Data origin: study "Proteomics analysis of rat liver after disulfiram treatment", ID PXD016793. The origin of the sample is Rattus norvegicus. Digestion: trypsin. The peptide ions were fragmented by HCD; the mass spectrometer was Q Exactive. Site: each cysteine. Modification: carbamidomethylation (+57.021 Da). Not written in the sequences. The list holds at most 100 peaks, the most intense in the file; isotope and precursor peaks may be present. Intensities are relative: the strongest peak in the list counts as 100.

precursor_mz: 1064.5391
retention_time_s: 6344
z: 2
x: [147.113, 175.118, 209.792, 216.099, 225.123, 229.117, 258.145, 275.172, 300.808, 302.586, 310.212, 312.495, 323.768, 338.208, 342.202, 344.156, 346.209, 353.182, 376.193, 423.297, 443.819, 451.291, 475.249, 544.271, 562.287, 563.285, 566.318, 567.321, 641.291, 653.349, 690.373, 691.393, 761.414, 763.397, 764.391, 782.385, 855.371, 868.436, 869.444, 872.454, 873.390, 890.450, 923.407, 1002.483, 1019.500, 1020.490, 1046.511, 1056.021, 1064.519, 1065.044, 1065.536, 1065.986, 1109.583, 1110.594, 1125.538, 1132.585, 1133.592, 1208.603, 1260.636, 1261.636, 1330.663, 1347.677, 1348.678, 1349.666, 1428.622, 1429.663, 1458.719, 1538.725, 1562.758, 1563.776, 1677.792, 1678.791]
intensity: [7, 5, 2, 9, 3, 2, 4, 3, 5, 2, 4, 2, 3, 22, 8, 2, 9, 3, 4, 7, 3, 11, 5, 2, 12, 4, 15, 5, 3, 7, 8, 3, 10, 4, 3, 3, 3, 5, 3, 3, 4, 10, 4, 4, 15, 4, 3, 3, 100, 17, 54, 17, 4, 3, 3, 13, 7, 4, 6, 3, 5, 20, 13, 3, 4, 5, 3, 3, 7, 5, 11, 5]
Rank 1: [Gln->pyro-Glu]-QLLLDSQSQLEEAKSEAQK, probability 0.99
PTMs: cyclisation to pyroglutamate on the N-terminus | Theoretical neutral mass: 2127.0695 Da | Intensity explained: 53% | Bond coverage: 17 of 18 | From protein: Ribosome-binding protein 1 (Rrbp1, F1M853) | Residues: 1275-1293 | Organism: Rattus norvegicus | Neutral mass: 2127.064 Da
Ion assignments:
* 338.208 = b3
* 1347.677 = y12
* 1019.500 = y9
* 566.318 = b5
* 1132.585 = y10
* 1348.678 = y12 iso1
* 562.287 = y5
* 451.291 = b4
* 1677.792 = y15
* 761.414 = y7
* 890.450 = y8
* 346.209 = y3
* 216.099 = int. SQ
* 690.373 = y6
* 342.202 = int. LLD
* 653.349 = b6
* 1133.592 = y10 iso1
* 1562.758 = y14
* 147.113 = y1
* 423.297 = a4
* 1260.636 = y11
* 567.321 = b5 iso1
* 475.249 = y4
* 1330.663 = y12-NH3
* 1678.791 = y15 iso1
* 868.436 = b8
* 1109.583 = b10
* 258.145 = y2-NH3
* 310.212 = a3
* 1002.483 = y9-NH3
* 763.397 = b7-H2O
* 563.285 = y5 iso1
* 1458.719 = y13-NH3
* 1261.636 = y11 iso1
* 1110.594 = b10 iso1
* 225.123 = b2
* 869.444 = b8 iso1
* 872.454 = y8-H2O
* 275.172 = y2
* 1056.021 = precursor-NH3++
* 544.271 = y5-H2O
* 344.156 = int. QSQ
* 229.117 = int. LD